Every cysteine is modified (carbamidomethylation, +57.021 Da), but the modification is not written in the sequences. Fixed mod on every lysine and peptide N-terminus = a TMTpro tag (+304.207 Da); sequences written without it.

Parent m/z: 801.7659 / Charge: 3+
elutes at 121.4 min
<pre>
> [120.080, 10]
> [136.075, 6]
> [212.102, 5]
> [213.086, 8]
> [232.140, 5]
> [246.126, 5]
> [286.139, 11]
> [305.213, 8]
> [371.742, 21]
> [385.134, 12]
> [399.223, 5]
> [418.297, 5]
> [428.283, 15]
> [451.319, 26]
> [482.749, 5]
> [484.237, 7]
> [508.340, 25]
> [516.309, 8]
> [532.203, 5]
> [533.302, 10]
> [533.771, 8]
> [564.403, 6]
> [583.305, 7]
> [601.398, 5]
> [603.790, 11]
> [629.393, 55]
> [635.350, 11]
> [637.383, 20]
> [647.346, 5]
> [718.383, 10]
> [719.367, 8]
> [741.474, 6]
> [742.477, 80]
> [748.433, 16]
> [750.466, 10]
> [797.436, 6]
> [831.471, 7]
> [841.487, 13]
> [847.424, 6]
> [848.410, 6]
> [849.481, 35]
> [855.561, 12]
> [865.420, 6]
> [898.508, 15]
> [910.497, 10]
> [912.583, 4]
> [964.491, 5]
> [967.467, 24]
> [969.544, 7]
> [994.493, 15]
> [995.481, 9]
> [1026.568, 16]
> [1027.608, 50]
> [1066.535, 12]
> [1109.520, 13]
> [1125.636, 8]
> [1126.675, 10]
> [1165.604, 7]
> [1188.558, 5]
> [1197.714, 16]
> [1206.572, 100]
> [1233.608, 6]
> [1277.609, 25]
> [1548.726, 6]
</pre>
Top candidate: PGGLLLGDVAPN(deam)FEANTTVGR
Est. probability: 0.95
Precursor mass error: -0.3 ppm
Matched intensity: 54%
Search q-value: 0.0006
Measured neutral mass: 2402.276 Da
Ions assigned:
<pre>
> [120.080, 10] [imm(F)]
> [136.075, 6] [?]
> [212.102, 5] [?]
> [213.086, 8] [PN(deam) internal]
> [232.140, 5] [y2]
> [246.126, 5] [?]
> [286.139, 11] [LGD internal]
> [305.213, 8] [tag ion]
> [371.742, 21] [?]
> [385.134, 12] [?]
> [399.223, 5] [LLGD internal]
> [418.297, 5] [?]
> [428.283, 15] [?]
> [451.319, 26] [?]
> [482.749, 5] [?]
> [484.237, 7] [?]
> [508.340, 25] [?]
> [516.309, 8] [b3]
> [532.203, 5] [?]
> [533.302, 10] [y5]
> [533.771, 8] [?]
> [564.403, 6] [?]
> [583.305, 7] [?]
> [601.398, 5] [a4]
> [603.790, 11] [y11^2]
> [629.393, 55] [b4]
> [635.350, 11] [?]
> [637.383, 20] [?]
> [647.346, 5] [y6]
> [718.383, 10] [y7]
> [719.367, 8] [?]
> [741.474, 6] [?]
> [742.477, 80] [b5]
> [748.433, 16] [?]
> [750.466, 10] [?]
> [797.436, 6] [?]
> [831.471, 7] [?]
> [841.487, 13] [?]
> [847.424, 6] [y8]
> [848.410, 6] [?]
> [849.481, 35] [?]
> [855.561, 12] [b6]
> [865.420, 6] [?]
> [898.508, 15] [?]
> [910.497, 10] [?]
> [912.583, 4] [b7]
> [964.491, 5] [y19-17^2]
> [967.467, 24] [?]
> [969.544, 7] [?]
> [994.493, 15] [y9]
> [995.481, 9] [?]
> [1026.568, 16] [?]
> [1027.608, 50] [b8]
> [1066.535, 12] [?]
> [1109.520, 13] [y10]
> [1125.636, 8] [?]
> [1126.675, 10] [b9]
> [1165.604, 7] [?]
> [1188.558, 5] [y11-18]
> [1197.714, 16] [b10]
> [1206.572, 100] [y11]
> [1233.608, 6] [?]
> [1277.609, 25] [y12]
> [1548.726, 6] [y15]
</pre>

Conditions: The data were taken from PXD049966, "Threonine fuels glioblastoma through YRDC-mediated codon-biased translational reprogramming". Species: Homo sapiens. Cell pellets lysed in NP-40 buffer with protease and phosphatase inhibitors; 50 µg protein trypsin-digested, TMTpro labelled, fractionated, and analysed on an Orbitrap Fusion Lumos with MS2 acquisition. The sample: strain: GSC456; material: glioblastoma stem cells; health: glioblastoma; fraction: 04. Protease: trypsin. The instrument was Orbitrap Fusion Lumos, and the fragmentation method was HCD.